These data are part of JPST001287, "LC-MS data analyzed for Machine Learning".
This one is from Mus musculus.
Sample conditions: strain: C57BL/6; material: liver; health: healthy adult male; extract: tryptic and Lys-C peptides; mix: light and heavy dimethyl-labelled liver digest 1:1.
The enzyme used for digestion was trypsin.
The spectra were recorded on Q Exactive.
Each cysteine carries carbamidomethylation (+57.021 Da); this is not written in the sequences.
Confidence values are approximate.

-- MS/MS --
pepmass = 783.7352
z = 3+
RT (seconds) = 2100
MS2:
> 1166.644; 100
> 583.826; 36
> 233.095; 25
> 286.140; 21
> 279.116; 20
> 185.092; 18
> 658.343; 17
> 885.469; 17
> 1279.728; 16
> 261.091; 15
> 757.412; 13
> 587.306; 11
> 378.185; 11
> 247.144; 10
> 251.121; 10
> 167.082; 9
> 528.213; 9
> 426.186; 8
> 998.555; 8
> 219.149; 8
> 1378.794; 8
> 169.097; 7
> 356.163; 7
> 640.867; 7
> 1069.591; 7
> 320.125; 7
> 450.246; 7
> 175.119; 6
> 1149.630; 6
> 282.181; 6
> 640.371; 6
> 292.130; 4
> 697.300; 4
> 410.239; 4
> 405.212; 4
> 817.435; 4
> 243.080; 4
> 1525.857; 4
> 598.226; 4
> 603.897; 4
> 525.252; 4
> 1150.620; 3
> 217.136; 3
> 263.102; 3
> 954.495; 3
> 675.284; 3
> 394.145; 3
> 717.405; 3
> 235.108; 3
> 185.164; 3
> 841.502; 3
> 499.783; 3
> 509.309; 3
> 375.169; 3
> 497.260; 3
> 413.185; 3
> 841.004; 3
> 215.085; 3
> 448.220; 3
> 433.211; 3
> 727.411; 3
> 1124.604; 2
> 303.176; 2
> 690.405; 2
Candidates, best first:
* EMLGDFMFVIPALQVAHFQR, 99%
Elemental formula: C109H165N27O27S2
Calculated monoisotopic mass: 2348.1810 Da
Precursor error: +1.2 ppm
Matched intensity: 83%
Backbone bonds with an ion: 14 of 19
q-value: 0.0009
Source protein: Pyrethroid hydrolase Ces2a (Ces2a, Q8QZR3)
Position in protein: 408-427
Measured neutral mass: 2348.184 Da
Stretches of unproven order: E1-M2, L3-M7
Labelled peaks:
175.12: y1 +R
303.18: y2 +Q
450.25: y3 +F
587.31: y4 +H
658.34: y5 +A
757.41: y6 +V
885.47: y7 +Q
998.56: y8 +L
499.78: y8++
1069.59: y9 +A
1166.64: y10 +P
583.83: y10++
1279.73: y11 +I
640.37: y11++
1378.79: y12 +V
1525.86: y13 +F
261.09: b2 +EM
243.08: b2-H2O
356.16: b3-H2O
413.19: b4-H2O
528.21: b5-H2O
675.28: b6-H2O
233.10: a2
169.10: internal PA
219.15: internal FV-CO
235.11: internal DF-CO
247.14: internal FV
251.12: internal FM-CO
263.10: internal DF
279.12: internal FM
282.18: internal IPA
286.14: internal LGD
320.13: internal GDF
378.19: internal MFV
394.15: internal DFM
410.24: internal PALQ
426.19: internal FMF
433.21: internal LGDF
509.31: internal PALQV
525.25: internal FMFV
640.87: y11++ 13C